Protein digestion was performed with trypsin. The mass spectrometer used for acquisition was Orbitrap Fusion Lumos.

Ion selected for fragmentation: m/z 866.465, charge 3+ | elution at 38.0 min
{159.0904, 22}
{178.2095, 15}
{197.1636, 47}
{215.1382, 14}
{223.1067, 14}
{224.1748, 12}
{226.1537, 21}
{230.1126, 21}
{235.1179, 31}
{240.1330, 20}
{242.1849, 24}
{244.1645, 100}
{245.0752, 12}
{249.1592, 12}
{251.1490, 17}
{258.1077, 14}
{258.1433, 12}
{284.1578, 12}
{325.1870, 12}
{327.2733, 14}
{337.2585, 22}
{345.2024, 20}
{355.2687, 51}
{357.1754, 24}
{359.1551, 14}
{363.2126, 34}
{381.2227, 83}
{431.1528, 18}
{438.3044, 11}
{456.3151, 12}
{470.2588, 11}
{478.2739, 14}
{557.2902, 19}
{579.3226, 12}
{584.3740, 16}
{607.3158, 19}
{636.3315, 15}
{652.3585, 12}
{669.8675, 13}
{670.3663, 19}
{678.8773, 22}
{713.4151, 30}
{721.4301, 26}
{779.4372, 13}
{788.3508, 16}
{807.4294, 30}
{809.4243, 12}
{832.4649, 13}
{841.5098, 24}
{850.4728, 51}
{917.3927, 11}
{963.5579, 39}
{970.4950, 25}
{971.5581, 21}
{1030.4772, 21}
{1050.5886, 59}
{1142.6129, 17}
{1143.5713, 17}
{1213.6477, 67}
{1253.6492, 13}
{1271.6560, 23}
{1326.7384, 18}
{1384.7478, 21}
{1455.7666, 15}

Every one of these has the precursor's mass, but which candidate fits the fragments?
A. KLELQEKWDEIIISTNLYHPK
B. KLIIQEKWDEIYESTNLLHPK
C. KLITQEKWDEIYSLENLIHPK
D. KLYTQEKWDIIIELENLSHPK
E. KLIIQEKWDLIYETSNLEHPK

Option: C; peptide: KLITQEKWDEIYSLENLIHPK. How many b and y ions does each candidate match? 3 for A, 5 for B, 19 for C, 3 for D and 4 for E.

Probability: 99%
Explained peaks:
| m/z | ion |
|---|---|
| 159.0904 | immonium W |
| 215.1382 | internal IT |
| 224.1748 | b2-H2O |
| 226.1537 | y2-H2O |
| 230.1126 | internal TQ |
| 235.1179 | internal HP |
| 240.1330 | internal EK-H2O |
| 242.1849 | b2 |
| 244.1645 | y2 |
| 245.0752 | internal DE |
| 251.1490 | internal IH |
| 258.1077 | internal QE |
| 258.1433 | internal EK |
| 327.2733 | a3 |
| 337.2585 | b3-H2O |
| 355.2687 | b3 |
| 357.1754 | internal LEN |
| 359.1551 | internal TQE |
| 363.2126 | y3-H2O |
| 381.2227 | y3 |
| 431.1528 | internal WDE |
| 438.3044 | b4-H2O |
| 456.3151 | b4 |
| 470.2588 | internal LENL |
| 478.2739 | internal NLIH |
| 584.3740 | b5 |
| 636.3315 | b10++ |
| 713.4151 | b6 |
| 721.4301 | y6 |
| 832.4649 | y7-H2O |
| 841.5098 | b7 |
| 850.4728 | y7 |
| 963.5579 | y8 |
| 1050.5886 | y9 |
| 1142.6129 | b9 |
| 1213.6477 | y10 |
| 1253.6492 | b10-H2O |
| 1271.6560 | b10 |
| 1326.7384 | y11 |
| 1384.7478 | b11 |
| 1455.7666 | y12 |